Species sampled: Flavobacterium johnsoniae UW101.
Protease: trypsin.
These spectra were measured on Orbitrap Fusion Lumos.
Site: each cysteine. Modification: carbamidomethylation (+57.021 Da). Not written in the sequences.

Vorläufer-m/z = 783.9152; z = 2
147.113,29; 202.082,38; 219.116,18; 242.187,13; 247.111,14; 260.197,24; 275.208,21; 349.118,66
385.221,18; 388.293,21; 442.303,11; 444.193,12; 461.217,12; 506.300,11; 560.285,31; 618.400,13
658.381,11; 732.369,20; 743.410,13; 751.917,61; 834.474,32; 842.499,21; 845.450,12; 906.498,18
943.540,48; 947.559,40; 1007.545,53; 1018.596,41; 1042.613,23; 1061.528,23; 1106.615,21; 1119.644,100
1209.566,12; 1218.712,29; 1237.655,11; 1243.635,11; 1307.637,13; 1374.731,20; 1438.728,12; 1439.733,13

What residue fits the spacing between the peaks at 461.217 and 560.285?
The two peaks differ by 99.068; this matches valine (V), residue mass 99.068.

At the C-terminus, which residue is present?
The residue is lysine (K).

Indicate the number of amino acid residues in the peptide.
Peptide length = 14 residues.

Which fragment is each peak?
147.113  y1+ +K
260.197  y2+ +I
506.300  y4+ +M[Oxidation]V
906.498  y8+
1007.545  y9+ +T
1106.615  y10+ +V
1237.655  y11+ +M
1438.728  y13+ +SN
461.217  b4+
560.285  b5+ +V
732.369  b7+ +TA
845.450  b8+ +L
1061.528  b10+ +TD
1307.637  b12+ +M[Oxidation]V
242.187  y2-H2O+
442.303  y4-CH4SO+
658.381  y6-CH4SO+
842.499  y8-CH4SO+
943.540  y9-CH4SO+
1042.613  y10-CH4SO+
1374.731  y13-CH4SO+
444.193  b4-NH3+
1243.635  b12-CH4SO+
751.917  prec-CH4SO++
1439.733  y13+ iso1

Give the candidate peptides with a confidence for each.
KSNMVTALTDM[Oxidation]VIK
Estimated probability: 0.99

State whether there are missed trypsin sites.
missed=1; after K1.